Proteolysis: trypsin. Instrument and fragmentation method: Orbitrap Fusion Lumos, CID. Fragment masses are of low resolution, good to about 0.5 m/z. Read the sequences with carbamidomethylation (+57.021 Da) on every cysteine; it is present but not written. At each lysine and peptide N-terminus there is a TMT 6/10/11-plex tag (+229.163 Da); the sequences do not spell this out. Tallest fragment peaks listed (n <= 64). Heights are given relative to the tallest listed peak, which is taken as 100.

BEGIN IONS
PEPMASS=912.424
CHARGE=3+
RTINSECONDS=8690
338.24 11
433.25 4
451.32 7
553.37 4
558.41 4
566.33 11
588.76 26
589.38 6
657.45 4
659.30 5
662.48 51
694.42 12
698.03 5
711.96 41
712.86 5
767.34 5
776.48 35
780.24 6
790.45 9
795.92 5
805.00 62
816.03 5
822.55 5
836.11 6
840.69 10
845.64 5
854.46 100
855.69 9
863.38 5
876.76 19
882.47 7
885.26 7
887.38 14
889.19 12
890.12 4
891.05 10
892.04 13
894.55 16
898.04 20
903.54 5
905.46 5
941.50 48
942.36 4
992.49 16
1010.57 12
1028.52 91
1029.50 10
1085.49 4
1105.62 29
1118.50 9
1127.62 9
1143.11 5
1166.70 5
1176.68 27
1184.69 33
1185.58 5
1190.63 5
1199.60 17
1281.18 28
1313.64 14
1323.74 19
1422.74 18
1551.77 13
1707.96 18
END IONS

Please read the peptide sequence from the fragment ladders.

From precursor m/z 912.424 and charge 3+, the neutral mass comes to 2734.250 Da.

The y series goes from the C-terminus, and its starting value is water plus a proton (19.018):
y2 338.24: +319.22 = possibly R + Y
y3 451.32: +113.08 = L/I
y4 566.33: +115.01 = D
y5 694.42: +128.09 = Q
y6 854.46: +160.04 = C(+57.02)
y7 941.50: +87.04 = S
y8 1028.52: +87.02 = S
y9 1127.62: +99.10 = V
y10 1184.69: +57.07 = G
y11 1313.64: +128.95 = E
From the last y ion to the whole peptide (MH+): 1421.62 = unidentified residues

b series from the N-terminal end, starting value H+ (1.007):
b(n) 558.41: +557.40 = unidentified residues
b(n) 659.30: +100.89 = T
b(n) 790.45: +131.15 = M
b(n) 905.46: +115.01 = D
b(n) 992.49: +87.03 = S
b(n) 1105.62: +113.13 = L/I
b(n) 1176.68: +71.06 = A
b(n) 1323.74: +147.06 = a mass that would fit F, or M(+15.99)
b(n) 1422.74: +99.00 = V
b(n) 1551.77: +129.03 = E
b(n) 1707.96: +156.19 = possibly R, or G + V

From these steps alone: (557.40 Da)TMDSLA(147.06 Da)VEGVSSCQDL(319.22 Da). I and L are not distinguished.

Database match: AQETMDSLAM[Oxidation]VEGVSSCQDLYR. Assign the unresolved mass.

[TMT6plex]-AQE accounts for the 557.40 gap (calc. 557.301).
M[Oxidation] accounts for the 147.06 gap (calc. 147.035).
YR accounts for the 319.22 gap (calc. 319.164).
Peptide mass: 2734.245 Da (calculated).

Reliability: secure
Peak annotations: 338.24 y_2, 451.32 y_3, 566.33 y_4, 694.42 y_5, 854.46 y_6, 941.50 y_7, 1028.52 y_8, 1127.62 y_9, 1184.69 y_10, 1313.64 y_11, 657.45 y_11²⁺, 816.03 y_14²⁺, 558.41 b_3, 659.30 b_4, 790.45 b_5, 905.46 b_6, 992.49 b_7, 1105.62 b_8, 553.37 b_8²⁺, 1176.68 b_9, 1323.74 b_10, 662.48 b_10²⁺, 1422.74 b_11, 711.96 b_11²⁺, 1551.77 b_12, 776.48 b_12²⁺, 805.00 b_13²⁺, 1707.96 b_14, 898.04 b_15²⁺, 1085.49 b_18²⁺, 1143.11 b_19²⁺, 1199.60 b_20²⁺, 1281.18 b_21²⁺, 433.25 y_3-H2O, 1010.57 y_8-H2O, 1166.70 y_10-H2O, 698.03 y_12-H2O²⁺, 863.38 y_15-H2O²⁺, 767.34 b_12-H2O²⁺, 795.92 b_13-H2O²⁺, 845.64 b_14-H2O²⁺, 889.19 b_15-H2O²⁺, 1190.63 b_20-H2O²⁺, 942.36 y_7+i, 1029.50 y_8+i, 1185.58 y_10+i